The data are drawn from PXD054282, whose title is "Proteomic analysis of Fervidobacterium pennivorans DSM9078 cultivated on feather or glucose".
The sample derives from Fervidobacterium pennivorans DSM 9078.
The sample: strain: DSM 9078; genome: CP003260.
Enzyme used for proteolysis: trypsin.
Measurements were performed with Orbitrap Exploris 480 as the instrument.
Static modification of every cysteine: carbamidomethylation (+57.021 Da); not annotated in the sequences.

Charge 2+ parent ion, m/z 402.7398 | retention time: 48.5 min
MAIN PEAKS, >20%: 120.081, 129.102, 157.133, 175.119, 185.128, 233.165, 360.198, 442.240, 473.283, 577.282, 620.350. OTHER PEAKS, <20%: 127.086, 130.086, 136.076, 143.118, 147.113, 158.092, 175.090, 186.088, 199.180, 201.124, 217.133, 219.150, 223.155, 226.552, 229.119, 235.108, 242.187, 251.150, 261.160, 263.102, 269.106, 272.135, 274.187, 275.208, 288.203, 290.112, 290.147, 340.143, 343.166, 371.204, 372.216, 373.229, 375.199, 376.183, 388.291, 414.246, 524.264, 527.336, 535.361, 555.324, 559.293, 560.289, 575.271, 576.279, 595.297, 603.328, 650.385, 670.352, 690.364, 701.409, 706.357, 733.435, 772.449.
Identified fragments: 175.119 y1 +R | 360.198 y3 +NA | 473.283 y4 +L | 620.350 y5 +F | 733.435 y6 +L | 185.128 b2 +AL | 158.092 y1-NH3 | 603.328 y5-NH3 | 157.133 a2 | 186.088 internal NA | 233.165 internal LF-CO | 261.160 internal LF | 375.199 internal FLN | 120.081 imm. F
First choice: ALFLNAR
Estimated probability: 98%
Molecular formula: C37H61N11O9
Calculated mass: 803.4654 Da
Precursor error: -0.4 ppm
Cleavages seen: 5 of 6
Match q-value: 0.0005
Precursor neutral mass: 803.465 Da
Order not fixed by the main ion series: N5-A6